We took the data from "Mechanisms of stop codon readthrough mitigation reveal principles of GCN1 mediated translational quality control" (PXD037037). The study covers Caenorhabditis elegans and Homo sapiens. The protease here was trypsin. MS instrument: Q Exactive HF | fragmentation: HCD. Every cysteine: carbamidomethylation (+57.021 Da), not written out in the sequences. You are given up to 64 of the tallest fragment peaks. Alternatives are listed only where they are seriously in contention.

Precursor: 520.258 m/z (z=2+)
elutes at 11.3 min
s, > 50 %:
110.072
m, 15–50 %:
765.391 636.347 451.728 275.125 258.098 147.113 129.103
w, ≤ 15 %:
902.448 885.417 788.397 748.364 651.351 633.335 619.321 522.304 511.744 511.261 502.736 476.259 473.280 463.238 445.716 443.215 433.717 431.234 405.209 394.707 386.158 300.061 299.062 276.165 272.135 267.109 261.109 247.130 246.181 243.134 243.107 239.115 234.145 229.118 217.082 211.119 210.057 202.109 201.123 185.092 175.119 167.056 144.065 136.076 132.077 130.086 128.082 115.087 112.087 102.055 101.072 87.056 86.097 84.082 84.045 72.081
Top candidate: HHEYLARN
Probability: 99%
PTMs: none
Share of listed intensity explained: 58%
Bond coverage: 4 of 7
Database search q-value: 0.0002
From protein: Small ribosomal subunit protein uS5 (rps-2, P51403)
Species: Caenorhabditis elegans
Residues whose order the peaks leave open: L5-N8
Peak annotations: {"y4": 473.280, "y5": 636.347, "y6": 765.391, "y7": 902.448, "y7^2": 451.728, "b2": 275.125, "y2-NH3": 272.135, "y5-NH3": 619.321, "y6-NH3": 748.364, "y7-NH3": 885.417, "y7-NH3^2": 443.215, "b3-H2O": 386.158, "b7-NH3^2": 445.716, "a2": 247.130, "precursor-NH3^2": 511.744, "int HE-CO": 239.115, "int HE": 267.109, "E-H2O immonium": 84.045, "L/I immonium": 86.097, "N immonium": 87.056, "E immonium": 102.055, "H immonium": 110.072, "R-NH3 immonium": 112.087, "Y immonium": 136.076}